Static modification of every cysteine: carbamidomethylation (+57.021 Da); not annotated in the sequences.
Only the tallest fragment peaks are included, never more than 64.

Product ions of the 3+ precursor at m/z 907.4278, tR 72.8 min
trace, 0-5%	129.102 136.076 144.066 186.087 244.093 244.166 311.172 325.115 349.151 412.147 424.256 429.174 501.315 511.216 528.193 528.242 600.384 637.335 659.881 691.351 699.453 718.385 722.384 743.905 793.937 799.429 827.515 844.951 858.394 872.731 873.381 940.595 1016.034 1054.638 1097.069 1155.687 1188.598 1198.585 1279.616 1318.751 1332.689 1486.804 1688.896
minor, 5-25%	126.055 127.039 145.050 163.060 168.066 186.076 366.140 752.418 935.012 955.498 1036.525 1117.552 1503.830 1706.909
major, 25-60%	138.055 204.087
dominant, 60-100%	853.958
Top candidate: AN(HexNAc2Hex5)YTNLQVVTRPK (confidence 0.90)
Calculated mass: 2719.2434 Da; Cleavages seen: 9 of 12; Order taken from the database: A1-N2, T10-R11, P12-K13
Identified fragments: y2 = 244.166; y4 = 501.315; y5 = 600.384; y6 = 699.453; y7 = 827.515; y8 = 940.595; y9 = 1054.638; y10 = 1155.687; y11 = 1318.751; y11(2+) = 659.881; b2 = 186.087; b3 = 349.151; y1-H2O = 129.102; HexNAc fragment oxonium = 138.055; HexNAc fragment oxonium = 144.066; HexNAc-2H2O oxonium = 168.066; HexNAc-H2O oxonium = 186.076; HexNAc oxonium = 204.087; HexHexNAc oxonium = 366.140; Hex2HexNAc oxonium = 528.193; Y2(3+) = 637.335; Y3(3+) = 691.351; Y0(2+) = 752.418; Y1(2+) = 853.958; Y2(2+) = 955.498; Y3(2+) = 1036.525; Y4(2+) = 1117.552; Y5(2+) = 1198.585; Y0 = 1503.830; Y1 = 1706.909; imm. Y = 136.076

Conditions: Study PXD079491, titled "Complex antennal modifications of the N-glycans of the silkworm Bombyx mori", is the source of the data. Species of origin: Bombyx mori. Conditions of this sample: extract: HILIC glycopeptide enrichment, trypsin in-solution digest. Proteolysis was carried out with trypsin. MS2 spectra: HCD, acquired on Q Exactive HF.